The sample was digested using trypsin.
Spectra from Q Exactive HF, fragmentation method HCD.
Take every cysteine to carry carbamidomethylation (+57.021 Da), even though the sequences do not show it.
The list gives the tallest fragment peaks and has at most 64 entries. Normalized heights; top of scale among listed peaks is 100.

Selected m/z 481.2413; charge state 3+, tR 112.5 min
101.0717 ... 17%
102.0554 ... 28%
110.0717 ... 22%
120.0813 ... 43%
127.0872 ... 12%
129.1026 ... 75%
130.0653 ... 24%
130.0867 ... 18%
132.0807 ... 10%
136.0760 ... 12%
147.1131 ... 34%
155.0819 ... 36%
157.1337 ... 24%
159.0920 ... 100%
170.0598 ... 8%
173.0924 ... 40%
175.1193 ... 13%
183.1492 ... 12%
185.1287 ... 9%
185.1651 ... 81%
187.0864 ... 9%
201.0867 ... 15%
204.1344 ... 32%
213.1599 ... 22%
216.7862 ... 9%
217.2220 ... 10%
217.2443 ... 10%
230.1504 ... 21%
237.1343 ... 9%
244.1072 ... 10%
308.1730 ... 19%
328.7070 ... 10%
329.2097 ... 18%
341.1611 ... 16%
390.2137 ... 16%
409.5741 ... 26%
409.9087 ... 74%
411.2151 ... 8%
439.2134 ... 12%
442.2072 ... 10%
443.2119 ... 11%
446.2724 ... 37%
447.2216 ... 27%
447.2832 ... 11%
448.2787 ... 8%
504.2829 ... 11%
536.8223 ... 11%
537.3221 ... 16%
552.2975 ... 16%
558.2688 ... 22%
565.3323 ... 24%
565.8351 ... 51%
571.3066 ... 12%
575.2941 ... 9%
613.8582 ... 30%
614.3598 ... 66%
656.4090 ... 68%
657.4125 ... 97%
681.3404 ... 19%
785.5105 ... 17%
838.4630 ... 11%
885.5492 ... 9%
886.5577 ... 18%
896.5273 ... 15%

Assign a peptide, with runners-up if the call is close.
VAHMIEWQGWGK
Conf.: 99%

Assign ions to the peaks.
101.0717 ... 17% [Q immonium]
102.0554 ... 28% [E immonium]
110.0717 ... 22% [H immonium]
120.0813 ... 43% [none]
127.0872 ... 12% [none]
129.1026 ... 75% [y1-H2O]
130.0653 ... 24% [none]
130.0867 ... 18% [y1-NH3]
132.0807 ... 10% [none]
136.0760 ... 12% [none]
147.1131 ... 34% [y1]
155.0819 ... 36% [none]
157.1337 ... 24% [none]
159.0920 ... 100% [W immonium]
170.0598 ... 8% [none]
173.0924 ... 40% [none]
175.1193 ... 13% [none]
183.1492 ... 12% [none]
185.1287 ... 9% [none]
185.1651 ... 81% [none]
187.0864 ... 9% [none]
201.0867 ... 15% [none]
204.1344 ... 32% [y2]
213.1599 ... 22% [none]
216.7862 ... 9% [none]
217.2220 ... 10% [none]
217.2443 ... 10% [none]
230.1504 ... 21% [none]
237.1343 ... 9% [none]
244.1072 ... 10% [none]
308.1730 ... 19% [b3]
328.7070 ... 10% [none]
329.2097 ... 18% [none]
341.1611 ... 16% [none]
390.2137 ... 16% [y3]
409.5741 ... 26% [none]
409.9087 ... 74% [none]
411.2151 ... 8% [a4]
439.2134 ... 12% [b4]
442.2072 ... 10% [none]
443.2119 ... 11% [none]
446.2724 ... 37% [none]
447.2216 ... 27% [none]
447.2832 ... 11% [none]
448.2787 ... 8% [none]
504.2829 ... 11% [none]
536.8223 ... 11% [none]
537.3221 ... 16% [none]
552.2975 ... 16% [b5]
558.2688 ... 22% [y5-NH3]
565.3323 ... 24% [none]
565.8351 ... 51% [none]
571.3066 ... 12% [none]
575.2941 ... 9% [y5]
613.8582 ... 30% [none]
614.3598 ... 66% [none]
656.4090 ... 68% [none]
657.4125 ... 97% [none]
681.3404 ... 19% [b6]
785.5105 ... 17% [none]
838.4630 ... 11% [none]
885.5492 ... 9% [none]
886.5577 ... 18% [none]
896.5273 ... 15% [none]

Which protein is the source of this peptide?
Protein FAM131B (FAM131B, Q86XD5), residues 82 to 93.

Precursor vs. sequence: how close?
The calculated m/z equals 481.2397; accordingly, the error equals +3.3 ppm.

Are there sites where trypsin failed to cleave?
None.